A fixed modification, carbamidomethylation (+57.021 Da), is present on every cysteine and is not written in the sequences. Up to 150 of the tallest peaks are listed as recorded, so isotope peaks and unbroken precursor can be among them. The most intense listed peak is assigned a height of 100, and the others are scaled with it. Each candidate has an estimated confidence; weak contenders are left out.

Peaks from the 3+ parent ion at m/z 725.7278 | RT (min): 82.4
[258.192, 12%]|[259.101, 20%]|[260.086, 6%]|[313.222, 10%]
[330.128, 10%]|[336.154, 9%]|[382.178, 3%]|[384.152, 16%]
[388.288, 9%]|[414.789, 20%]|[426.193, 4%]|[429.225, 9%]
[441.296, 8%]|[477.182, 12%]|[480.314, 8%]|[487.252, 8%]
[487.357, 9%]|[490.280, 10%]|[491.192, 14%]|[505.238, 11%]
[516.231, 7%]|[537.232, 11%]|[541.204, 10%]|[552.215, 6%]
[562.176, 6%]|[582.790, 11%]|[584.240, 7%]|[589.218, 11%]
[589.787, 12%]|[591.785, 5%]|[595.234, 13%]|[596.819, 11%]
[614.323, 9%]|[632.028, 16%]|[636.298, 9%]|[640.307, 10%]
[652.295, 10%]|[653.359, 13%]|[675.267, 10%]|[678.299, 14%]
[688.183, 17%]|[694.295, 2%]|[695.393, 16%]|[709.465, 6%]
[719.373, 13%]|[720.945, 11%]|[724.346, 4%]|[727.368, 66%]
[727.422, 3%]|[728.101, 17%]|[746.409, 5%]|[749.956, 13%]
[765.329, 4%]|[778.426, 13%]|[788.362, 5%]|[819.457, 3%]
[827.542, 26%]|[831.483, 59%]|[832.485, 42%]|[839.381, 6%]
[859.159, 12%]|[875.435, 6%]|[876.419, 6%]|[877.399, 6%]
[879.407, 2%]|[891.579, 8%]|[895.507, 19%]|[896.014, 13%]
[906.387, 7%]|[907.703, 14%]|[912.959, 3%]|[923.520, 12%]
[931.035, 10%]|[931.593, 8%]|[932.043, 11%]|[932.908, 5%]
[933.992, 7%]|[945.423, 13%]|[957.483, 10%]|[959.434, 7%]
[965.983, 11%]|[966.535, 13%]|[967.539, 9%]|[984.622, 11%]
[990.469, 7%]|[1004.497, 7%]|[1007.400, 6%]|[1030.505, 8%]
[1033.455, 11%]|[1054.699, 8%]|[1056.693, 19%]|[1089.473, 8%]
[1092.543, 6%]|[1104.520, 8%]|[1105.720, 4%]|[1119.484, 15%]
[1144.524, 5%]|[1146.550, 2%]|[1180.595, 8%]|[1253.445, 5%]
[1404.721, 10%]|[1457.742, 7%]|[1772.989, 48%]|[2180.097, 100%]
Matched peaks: none made
Interpretation: none found
Observed mass: 2174.162 Da

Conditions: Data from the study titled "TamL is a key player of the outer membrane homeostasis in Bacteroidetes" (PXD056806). Sample organism: Flavobacterium johnsoniae. Recorded for this sample: medium: CYE medium. Cleaved with trypsin. Instrument = timsTOF Pro.